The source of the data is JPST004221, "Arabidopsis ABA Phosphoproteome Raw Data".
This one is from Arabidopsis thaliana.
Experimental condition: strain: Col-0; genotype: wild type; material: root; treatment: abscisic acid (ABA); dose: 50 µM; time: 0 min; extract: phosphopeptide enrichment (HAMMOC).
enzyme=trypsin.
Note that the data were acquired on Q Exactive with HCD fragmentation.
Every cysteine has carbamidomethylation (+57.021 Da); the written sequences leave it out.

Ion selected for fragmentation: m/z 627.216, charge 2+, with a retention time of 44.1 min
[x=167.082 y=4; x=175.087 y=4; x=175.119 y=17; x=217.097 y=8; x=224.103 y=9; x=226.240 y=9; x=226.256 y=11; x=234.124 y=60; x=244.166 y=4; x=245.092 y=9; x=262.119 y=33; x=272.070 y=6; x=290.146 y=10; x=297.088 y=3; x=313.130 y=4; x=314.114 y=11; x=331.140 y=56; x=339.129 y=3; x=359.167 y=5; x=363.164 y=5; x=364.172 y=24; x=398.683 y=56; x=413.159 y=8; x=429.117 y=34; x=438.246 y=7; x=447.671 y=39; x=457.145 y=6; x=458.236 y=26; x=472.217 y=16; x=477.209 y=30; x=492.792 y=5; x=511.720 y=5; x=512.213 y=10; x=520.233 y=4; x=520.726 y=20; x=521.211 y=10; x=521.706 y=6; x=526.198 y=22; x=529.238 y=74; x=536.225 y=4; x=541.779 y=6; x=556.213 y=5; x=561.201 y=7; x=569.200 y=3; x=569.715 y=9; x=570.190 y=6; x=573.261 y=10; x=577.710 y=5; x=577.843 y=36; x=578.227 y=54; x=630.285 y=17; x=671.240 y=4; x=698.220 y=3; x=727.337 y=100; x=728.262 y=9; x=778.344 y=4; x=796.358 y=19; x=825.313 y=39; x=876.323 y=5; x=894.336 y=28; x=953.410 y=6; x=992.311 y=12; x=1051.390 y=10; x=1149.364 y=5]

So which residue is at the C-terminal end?
Residue: arginine (R).

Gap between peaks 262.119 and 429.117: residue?
The gap amounts to 166.998; the matching residue is serine (S) with phosphorylation at residue mass 166.998.

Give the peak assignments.
727.337 [y7-H3PO4], 234.124 [a2], 331.140 [b3-H3PO4], 578.227 [prec-H3PO4++], 825.313 [y7], 447.671 [y8-H3PO4++], 429.117 [b3], 262.119 [b2], 894.336 [y8-H3PO4], 458.236 [y4-H3PO4], 364.172 [y7-H3PO4++], 630.285 [y6-H3PO4], 175.119 [y1], 992.311 [y8], 290.146 [y2], 573.261 [y5-H3PO4], 521.211 [y9-H3PO4++], 728.262 [y6], 245.092 [b2-NH3], 413.159 [y7++], 457.145 [y3], 570.190 [y9++], 556.213 [y4], 359.167 [y3-H3PO4], 671.240 [y5], 698.220 [b6]

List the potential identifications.
#1 NFS[Phospho]PGDVS[Phospho]DR, very high, 99%